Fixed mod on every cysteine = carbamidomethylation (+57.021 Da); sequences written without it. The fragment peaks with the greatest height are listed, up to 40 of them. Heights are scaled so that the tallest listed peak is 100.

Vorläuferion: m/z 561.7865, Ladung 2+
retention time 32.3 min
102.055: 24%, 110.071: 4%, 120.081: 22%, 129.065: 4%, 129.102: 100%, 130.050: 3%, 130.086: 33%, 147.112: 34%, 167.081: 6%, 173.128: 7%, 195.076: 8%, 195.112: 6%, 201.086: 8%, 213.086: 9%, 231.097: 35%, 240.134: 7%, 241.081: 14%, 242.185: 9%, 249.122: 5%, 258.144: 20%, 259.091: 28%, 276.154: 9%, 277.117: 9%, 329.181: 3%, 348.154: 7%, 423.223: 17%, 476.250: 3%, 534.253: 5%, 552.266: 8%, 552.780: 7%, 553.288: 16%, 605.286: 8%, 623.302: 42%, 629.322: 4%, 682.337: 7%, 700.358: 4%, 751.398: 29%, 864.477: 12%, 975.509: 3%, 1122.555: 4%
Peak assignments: y1 at 147.112, y2 at 276.154, y3 at 423.223, y4 at 552.266, y5 at 623.302, y6 at 751.398, y7 at 864.477, b2 at 259.091, y1-H2O at 129.102, y1-NH3 at 130.086, y2-H2O at 258.144, y4-H2O at 534.253, y5-H2O at 605.286, y8-H2O at 975.509, b2-H2O at 241.081, b6-H2O at 682.337, a1 at 102.055, a2 at 231.097, precursor-H2O++ at 552.780, internal-AE at 201.086, internal-LK at 242.185, internal-EF-CO at 249.122, internal-EF at 277.117, internal-KAE at 329.181, internal-AEF at 348.154, internal-KAEF at 476.250, imm. F at 120.081
Possible peptides: {"EELKAEFEK": 0.99}
Mods: none | Molecular formula: C50H79N11O18 | Share of listed intensity explained: 86% | Cleavages seen: 7 of 8 | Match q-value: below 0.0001 | Protein match: 4-hydroxybutyrate CoA-transferase (HMPREF9195_01873, A0AA87NTL5) | Residues: 418-426 | Measured neutral mass: 1121.558 Da

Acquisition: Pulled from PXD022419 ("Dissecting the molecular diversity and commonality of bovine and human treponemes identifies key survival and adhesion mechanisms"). Sample conditions: material: cell pellet. Digestion was done with trypsin. Instrument: Q Exactive.